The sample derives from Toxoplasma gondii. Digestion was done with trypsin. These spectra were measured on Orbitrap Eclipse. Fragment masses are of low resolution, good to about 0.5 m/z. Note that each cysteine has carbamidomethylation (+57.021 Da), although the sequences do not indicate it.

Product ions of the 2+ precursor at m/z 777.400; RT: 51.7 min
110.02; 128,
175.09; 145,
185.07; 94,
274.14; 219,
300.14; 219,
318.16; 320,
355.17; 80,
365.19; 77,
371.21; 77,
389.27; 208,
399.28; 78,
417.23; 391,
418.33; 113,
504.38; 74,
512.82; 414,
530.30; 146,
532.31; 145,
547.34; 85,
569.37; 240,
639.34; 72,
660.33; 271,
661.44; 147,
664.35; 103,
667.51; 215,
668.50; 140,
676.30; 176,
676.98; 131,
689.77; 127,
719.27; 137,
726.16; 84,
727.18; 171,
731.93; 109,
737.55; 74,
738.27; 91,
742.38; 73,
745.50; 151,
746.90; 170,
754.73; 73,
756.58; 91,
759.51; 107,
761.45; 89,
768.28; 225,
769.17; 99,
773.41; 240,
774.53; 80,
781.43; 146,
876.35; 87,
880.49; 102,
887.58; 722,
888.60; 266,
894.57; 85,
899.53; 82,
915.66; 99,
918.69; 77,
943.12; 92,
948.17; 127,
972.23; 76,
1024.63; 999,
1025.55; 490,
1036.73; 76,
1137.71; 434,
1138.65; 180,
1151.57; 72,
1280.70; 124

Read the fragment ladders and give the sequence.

Precursor m/z = 777.400, charge = 2+, neutral mass = 1552.785 Da.

In the y series, reading runs from the C-terminus and begins at water plus a proton (19.018):
y2 274.14: +255.12 = possibly R + V (order not shown)
y4 532.31: +258.17 = perhaps E + E
y5 660.33: +128.02 = K/Q
y6 773.41: +113.08 = L/I
y7 887.58: +114.17 = N
y8 1024.63: +137.05 = H
y9 1137.71: +113.08 = L/I
Gap from the last y ion to MH+: 416.08 = an open gap

b fragments, read from the N-terminus, starting with one proton (1.007):
b? 318.16: +317.15 = possibly M + W (order not shown)
b? 417.23: +99.07 = V
b? 530.30: +113.07 = L/I
b? 781.43: +251.13 = possibly H + N (order not shown)
b? 894.57: +113.14 = L/I
b? 1151.57: +257.00 = possibly A + W, or C(+57.02) + P, or E + K/Q, or R + T (order not shown)
b? 1280.70: +129.13 = E
The whole peptide (MH+ - H2O) lies 255.08 above the last b ion, matching possibly R + V (order not shown)

From b 1151.57, y 532.31 and the neutral mass: 129.08 = E

That gives {317.15}VLHNL(K/Q)EE{255.12}; these steps do not settle the rest. L stands for leucine or isoleucine, which have the same mass.

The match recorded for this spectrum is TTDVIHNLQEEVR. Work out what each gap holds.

Gap 317.15 -> TTD (317.122)
Gap 255.12 -> VR (255.170)
Peptide mass: 1552.785 Da (calculated).

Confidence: confident, 99%
Identified fragments: 110.02 is imm H; 175.09 is y1 or a2; 185.07 is b2-H2O; 274.14 is y2; 300.14 is b3-H2O; 318.16 is b3; 389.27 is a4; 399.28 is b4-H2O; 417.23 is b4; 418.33 is b4 13C; 512.82 is y8 2+; 530.30 is b5; 532.31 is y4; 569.37 is y9 2+; 639.34 is a6; 660.33 is y5; 661.44 is y5 13C; 667.51 is b6 or y11-H2O 2+; 676.30 is y11 2+; 727.18 is y12 2+; 768.28 is p-H2O 2+; 773.41 is y6; 774.53 is y6 13C; 781.43 is b7; 887.58 is y7; 888.60 is y7 13C; 894.57 is b8; 1024.63 is y8; 1025.55 is y8 13C; 1137.71 is y9; 1138.65 is y9 13C; 1151.57 is b10; 1280.70 is b11